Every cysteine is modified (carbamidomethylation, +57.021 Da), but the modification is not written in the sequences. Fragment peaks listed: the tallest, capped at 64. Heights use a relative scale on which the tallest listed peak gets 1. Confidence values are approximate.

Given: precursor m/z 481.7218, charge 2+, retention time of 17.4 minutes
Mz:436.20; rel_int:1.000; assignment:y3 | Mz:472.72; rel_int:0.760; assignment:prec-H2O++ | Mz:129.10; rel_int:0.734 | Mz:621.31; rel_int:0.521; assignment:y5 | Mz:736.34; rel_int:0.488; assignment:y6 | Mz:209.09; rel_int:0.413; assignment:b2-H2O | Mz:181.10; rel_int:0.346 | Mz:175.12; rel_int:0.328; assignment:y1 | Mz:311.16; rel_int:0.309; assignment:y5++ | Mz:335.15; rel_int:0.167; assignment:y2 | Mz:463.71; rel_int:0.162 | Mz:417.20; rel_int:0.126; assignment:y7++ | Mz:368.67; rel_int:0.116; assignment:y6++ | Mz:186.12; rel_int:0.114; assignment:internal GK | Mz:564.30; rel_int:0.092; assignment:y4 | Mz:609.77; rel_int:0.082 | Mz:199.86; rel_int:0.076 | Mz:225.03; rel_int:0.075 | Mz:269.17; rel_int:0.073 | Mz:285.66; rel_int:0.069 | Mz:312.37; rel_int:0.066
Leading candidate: EPDGKTCR (prob. 99%)
Modifications: only the fixed ones | Mass error: +0.3 ppm | From protein: Low-density lipoprotein receptor-related protein 2 (LRP2, P98164) | Observed mass: 961.429 Da | Residues the ladder does not order: none

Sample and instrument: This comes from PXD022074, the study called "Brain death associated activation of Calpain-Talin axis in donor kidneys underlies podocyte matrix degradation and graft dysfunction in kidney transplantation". Taxonomy: Homo sapiens. Sample conditions: run type: fraction series; material: kidney cortex biopsy, pooled; fraction: gel slice 01. Digestion was done with trypsin. Instrument for these spectra: Q Exactive HF.